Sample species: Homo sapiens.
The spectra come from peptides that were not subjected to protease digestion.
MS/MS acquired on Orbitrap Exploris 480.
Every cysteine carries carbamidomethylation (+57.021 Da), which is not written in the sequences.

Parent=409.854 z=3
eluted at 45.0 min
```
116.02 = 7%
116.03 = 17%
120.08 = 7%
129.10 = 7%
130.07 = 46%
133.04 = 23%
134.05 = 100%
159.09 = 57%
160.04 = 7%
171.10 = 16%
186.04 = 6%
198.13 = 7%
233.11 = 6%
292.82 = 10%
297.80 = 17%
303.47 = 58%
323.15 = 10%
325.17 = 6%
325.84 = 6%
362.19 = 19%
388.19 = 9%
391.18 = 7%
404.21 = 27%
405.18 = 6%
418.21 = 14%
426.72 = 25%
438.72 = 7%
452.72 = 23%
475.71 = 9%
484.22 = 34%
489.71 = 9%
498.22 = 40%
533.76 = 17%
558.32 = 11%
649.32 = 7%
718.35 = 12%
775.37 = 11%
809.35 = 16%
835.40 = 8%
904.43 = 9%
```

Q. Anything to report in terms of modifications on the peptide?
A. None to report.

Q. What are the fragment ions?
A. 116.03 (y1-18), 120.08 (immonium F), 133.04 (immonium C(cam)), 134.05 (y1), 159.09 (immonium W), 233.11 (y2), 325.17 (b5^2), 418.21 (b6^2), 489.71 (b7-17^2), 498.22 (b7^2), 649.32 (b5), 835.40 (b6)

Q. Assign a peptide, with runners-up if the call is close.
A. KRGFCWCVD
Probability correct: 99%

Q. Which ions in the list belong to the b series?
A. b5, b6 and b7.

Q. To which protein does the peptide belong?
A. Insulin-like growth factor-binding protein 3 (IGFBP3, P17936), residues 258 to 266.

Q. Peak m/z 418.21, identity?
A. The ion observed at m/z 418.21 is b6^2. It represents the first 6 residues (KRGFCW), charge 2+.